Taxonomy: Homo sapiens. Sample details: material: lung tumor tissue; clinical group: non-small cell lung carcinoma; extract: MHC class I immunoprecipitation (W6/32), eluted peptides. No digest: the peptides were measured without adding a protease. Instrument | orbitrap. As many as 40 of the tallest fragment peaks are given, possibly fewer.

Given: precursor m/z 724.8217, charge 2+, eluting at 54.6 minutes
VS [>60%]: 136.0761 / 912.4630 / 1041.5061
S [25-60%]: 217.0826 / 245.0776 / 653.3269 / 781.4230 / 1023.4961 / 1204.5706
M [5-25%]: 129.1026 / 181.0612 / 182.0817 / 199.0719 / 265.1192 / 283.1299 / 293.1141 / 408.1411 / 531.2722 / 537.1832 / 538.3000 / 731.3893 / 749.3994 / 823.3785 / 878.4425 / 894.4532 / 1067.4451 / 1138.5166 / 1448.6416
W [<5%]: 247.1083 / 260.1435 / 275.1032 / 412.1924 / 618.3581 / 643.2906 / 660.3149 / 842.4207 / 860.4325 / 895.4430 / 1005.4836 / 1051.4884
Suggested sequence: DEYEMKDRVTY
Estimated confidence: 99%
Close rivals: none close
PTMs: none
Monoisotopic mass: 1447.6289 Da
Precursor error: -0.1 ppm
Matched intensity: 86%
Bond coverage: 9 of 10
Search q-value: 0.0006
Observed mass: 1447.629 Da
Stretches of unproven order: D1-E2
Explained peaks: 182.0817 [y1] | 283.1299 [y2] | 538.3000 [y4] | 653.3269 [y5] | 781.4230 [y6] | 912.4630 [y7] | 1041.5061 [y8] | 1204.5706 [y9] | 245.0776 [b2] | 408.1411 [b3] | 537.1832 [b4] | 1067.4451 [b8] | 265.1192 [y2-H2O] | 894.4532 [y7-H2O] | 895.4430 [y7-NH3] | 1023.4961 [y8-H2O] | 217.0826 [a2] | 1448.6416 [prec] | 260.1435 [int(MK)] | 275.1032 [int(EY-H2O)] | 293.1141 [int(EY)] | 531.2722 [int(MKDR)] | 136.0761 [imm(Y)]